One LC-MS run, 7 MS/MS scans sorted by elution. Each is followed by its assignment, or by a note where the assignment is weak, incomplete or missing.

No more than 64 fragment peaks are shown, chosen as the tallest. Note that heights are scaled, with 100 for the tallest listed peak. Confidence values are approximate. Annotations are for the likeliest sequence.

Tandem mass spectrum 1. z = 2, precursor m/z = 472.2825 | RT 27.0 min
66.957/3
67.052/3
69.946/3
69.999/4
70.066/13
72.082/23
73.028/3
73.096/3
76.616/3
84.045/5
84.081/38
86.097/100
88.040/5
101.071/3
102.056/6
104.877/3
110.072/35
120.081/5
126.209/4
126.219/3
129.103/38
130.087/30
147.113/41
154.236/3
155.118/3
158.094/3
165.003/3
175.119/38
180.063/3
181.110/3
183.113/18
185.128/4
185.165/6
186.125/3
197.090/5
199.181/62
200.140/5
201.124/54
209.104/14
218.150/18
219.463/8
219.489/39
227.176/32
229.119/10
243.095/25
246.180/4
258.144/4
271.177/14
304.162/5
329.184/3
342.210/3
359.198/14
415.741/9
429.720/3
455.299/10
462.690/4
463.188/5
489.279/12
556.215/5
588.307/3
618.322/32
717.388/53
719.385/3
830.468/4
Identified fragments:
immonium L/I	86.097
a2	199.181
internal-VE-CO	201.124
y5	717.388
y1	175.119
b2	227.176
y4	618.322
immonium V	72.082
y5 2+	359.198
y3	489.279
internal-VE	229.119
y6 2+	415.741
immonium E	102.056
y2	304.162
immonium E-H2O	84.045
y6	830.468
y1-NH3	158.094
Candidate: LLVEK[Carbamidomethyl]ER (very low) / LIVEK[Carbamidomethyl]ER (very low)

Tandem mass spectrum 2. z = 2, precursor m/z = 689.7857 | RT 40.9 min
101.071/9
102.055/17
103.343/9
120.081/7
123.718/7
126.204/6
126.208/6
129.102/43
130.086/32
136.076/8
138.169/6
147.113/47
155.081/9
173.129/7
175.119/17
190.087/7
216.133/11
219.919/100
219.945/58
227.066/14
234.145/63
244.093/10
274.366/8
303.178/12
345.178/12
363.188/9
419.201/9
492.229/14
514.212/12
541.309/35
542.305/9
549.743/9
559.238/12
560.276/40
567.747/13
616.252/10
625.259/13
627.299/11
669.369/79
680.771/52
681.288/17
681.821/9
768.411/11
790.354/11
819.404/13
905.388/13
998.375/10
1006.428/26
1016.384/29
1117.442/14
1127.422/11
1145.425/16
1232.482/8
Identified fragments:
y2	234.145
p-H2O 2+	680.771
y1	147.113
y1-H2O	129.102
y1-NH3	130.086
b8	1016.384
y8	1006.428
a1	102.055
b9	1145.425
b2-H2O	227.066
y7	905.388
y9 2+	567.747
y10 2+	625.259
y3-H2O	345.178
y4	514.212
y9-NH3 2+	559.238
y2-H2O	216.133
b9-H2O	1127.422
y6	790.354
y5	627.299
b8-H2O	998.375
internal-DQ	244.093
y10-H2O 2+	616.252
immonium Q	101.071
y3	363.188
immonium Y	136.076
y10-NH3	1232.482
Candidate: EDQTDYLEESK and a sodium ion in place of a proton (+21.982 Da), position not fixed by the fragments (high)
Source protein: Heat shock protein 83 (Hsp83, P02828)

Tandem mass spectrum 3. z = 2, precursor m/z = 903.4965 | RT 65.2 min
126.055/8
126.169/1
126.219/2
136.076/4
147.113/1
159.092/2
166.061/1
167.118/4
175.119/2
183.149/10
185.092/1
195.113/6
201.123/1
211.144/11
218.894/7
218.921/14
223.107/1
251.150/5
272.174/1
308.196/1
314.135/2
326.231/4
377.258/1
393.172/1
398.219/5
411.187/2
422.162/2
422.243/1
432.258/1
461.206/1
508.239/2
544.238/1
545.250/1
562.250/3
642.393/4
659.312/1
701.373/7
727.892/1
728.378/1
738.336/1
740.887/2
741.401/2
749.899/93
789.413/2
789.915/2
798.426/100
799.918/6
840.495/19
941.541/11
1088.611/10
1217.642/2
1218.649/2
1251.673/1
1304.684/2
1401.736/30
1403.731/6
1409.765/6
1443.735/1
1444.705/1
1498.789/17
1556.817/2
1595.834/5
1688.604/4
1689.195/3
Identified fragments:
y15 2+	798.426
y14 2+	749.899
y13	1401.736
y8	840.495
y14	1498.789
b2	211.144
y9	941.541
a2	183.149
y10	1088.611
y13 2+	701.373
internal-PP	195.113
y15	1595.834
internal-PP-CO	167.118
y6	642.393
internal-PSEFT	562.250
y11 13C	1218.649
y15-NH3 2+	789.915
y12	1304.684
internal-PPSE	411.187
y11	1217.642
internal-PSE	314.135
y15-H2O 2+	789.413
y14-H2O 2+	740.887
internal-PPPSE	508.239
y1	175.119
b3	308.196
internal-PSEF	461.206
y4	432.258
internal-PS	185.092
Candidate: PLPPPSEFTPTPLLGSR (very high)
PTMs: none; Matched intensity: 78%; Source protein: IP18102p (CG17041, A2RVI0); Residues whose order the peaks leave open: P1-L2, P10-T11, P12-L13, L14-S16

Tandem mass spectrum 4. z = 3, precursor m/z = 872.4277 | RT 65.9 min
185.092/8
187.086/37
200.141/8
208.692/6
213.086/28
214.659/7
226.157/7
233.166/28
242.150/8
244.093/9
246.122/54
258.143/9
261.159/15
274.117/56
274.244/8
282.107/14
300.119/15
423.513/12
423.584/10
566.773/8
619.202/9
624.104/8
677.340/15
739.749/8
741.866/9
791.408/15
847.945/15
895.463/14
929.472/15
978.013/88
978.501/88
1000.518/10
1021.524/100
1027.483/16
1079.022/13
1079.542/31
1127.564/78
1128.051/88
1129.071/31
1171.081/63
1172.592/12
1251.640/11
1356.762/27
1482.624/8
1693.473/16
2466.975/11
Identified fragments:
y17 2+	1021.524
y16 2+	978.013
y19 2+	1127.564
y20 2+	1171.081
b2	274.117
a2	246.122
internal-PD	213.086
y8	1027.483
internal-SPD	300.119
y11 2+	677.340
y13 2+	791.408
y15 2+	929.472
y14 2+	847.945
internal-SPD-H2O	282.107
y18 2+	1079.022
y12 2+	741.866
internal-SP	185.092
Candidate: SWSPDSPYIVEGLRPQTEYSFR at M+1 (very high)
PTMs: none; Matched intensity: 53%; Residues whose order the peaks leave open: S1-W2, G12-R14, P15-R22

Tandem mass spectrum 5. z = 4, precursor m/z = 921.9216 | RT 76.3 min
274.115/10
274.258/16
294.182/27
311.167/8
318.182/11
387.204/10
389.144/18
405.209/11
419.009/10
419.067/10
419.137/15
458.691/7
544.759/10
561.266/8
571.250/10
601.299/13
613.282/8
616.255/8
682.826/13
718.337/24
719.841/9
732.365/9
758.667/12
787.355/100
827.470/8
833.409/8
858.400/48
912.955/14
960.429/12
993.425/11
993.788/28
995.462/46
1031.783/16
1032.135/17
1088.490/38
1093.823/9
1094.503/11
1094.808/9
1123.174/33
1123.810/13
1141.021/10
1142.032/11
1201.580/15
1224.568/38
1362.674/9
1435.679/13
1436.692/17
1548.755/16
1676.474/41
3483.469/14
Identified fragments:
y7	787.355
y8	858.400
y9	995.462
y11	1224.568
internal-SWD	389.144
y27 3+	1031.783
y25 3+	960.429
b3	318.182
b4	405.209
b4-H2O	387.204
y20 2+	1141.021
y13 2+	719.841
y28 3+	1093.823
y5	561.266
y15 2+	833.409
Candidate: GFLSWDVSDC[Carbamidomethyl]HVDLEEELNTITQHAPEGEEAR at M+1 (high)
PTMs: carbamidomethylation on C10; Matched intensity: 40%; Source protein: Microtubule-associated protein futsch (futsch, Q9W596); Residues whose order the peaks leave open: G1-L3, D6-V7, S8-V12, D13-E17, L18-N19, T20-I21, T22-Q23, P26-E27, G28-R32

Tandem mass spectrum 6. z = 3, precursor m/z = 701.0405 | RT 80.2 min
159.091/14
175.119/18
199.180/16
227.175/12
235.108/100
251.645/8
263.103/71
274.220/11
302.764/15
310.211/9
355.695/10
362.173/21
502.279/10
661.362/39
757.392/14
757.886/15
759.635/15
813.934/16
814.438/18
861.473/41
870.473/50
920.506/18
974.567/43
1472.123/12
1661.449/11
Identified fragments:
a2	235.108
b2	263.103
y15 2+	870.473
y15-H2O 2+	861.473
b3	362.173
y1	175.119
y14 2+ 13C	814.438
y14 2+	813.934
internal-LL-CO	199.180
y13 2+	757.392
internal-LL	227.175
y4	502.279
y4 2+	251.645
Candidate: DFVLLDAIQVQLEN[Deamidated]GRNR (high)
PTMs: deamidation on N14; Matched intensity: 65%; Source protein: Fat-body protein 1 (Fbp1, Q04691); Residues whose order the peaks leave open: D1-F2, D6-N14, G15-N17

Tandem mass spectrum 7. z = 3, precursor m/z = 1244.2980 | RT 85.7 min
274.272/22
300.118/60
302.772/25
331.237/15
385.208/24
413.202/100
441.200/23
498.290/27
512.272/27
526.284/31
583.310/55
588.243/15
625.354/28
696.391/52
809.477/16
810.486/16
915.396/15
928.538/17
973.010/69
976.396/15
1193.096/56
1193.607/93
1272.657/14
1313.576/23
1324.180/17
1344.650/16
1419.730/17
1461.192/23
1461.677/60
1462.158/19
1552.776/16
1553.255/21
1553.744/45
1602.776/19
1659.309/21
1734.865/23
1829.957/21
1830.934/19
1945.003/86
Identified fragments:
b4	413.202
y21 2+ 13C	1193.607
y17	1945.003
y17 2+	973.010
internal-PSD	300.118
y21 2+	1193.096
internal-PSDIVA	583.310
b7	696.391
y27 2+ 13C	1553.744
b5	526.284
b6	625.354
internal-PSDIV	512.272
a5	498.290
a4	385.208
y25 2+	1461.192
y15	1734.865
internal-N[Deamidated]PDL	441.200
y27 2+	1553.255
y16-H2O	1829.957
y29 2+	1659.309
y28 2+	1602.776
y16-NH3	1830.934
y23 2+	1324.180
b8 13C	810.486
b8	809.477
y3	331.237
Candidate: LPSDIVAINC[Carbamidomethyl]FN[Deamidated]PDLDPIWESFAADRNDVLLAK at M+1 (low) / LPSDIVAIN[Deamidated]C[Carbamidomethyl]FNPDLDPIWESFAADRNDVLLAK at M+1 (very low) / LPSDIVAINC[Carbamidomethyl]FNPDLDPIWESFAADRNDVLLAK at M+2 (very low)

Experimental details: The sample is from Drosophila melanogaster. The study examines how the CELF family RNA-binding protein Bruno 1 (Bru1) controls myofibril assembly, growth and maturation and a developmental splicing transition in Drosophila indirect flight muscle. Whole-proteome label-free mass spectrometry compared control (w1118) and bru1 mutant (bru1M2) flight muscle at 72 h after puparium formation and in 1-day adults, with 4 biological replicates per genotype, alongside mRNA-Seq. Sample details: material: flight muscle. For digestion, trypsin was used. Fragmentation was carried out by HCD, with Q Exactive HF as the instrument.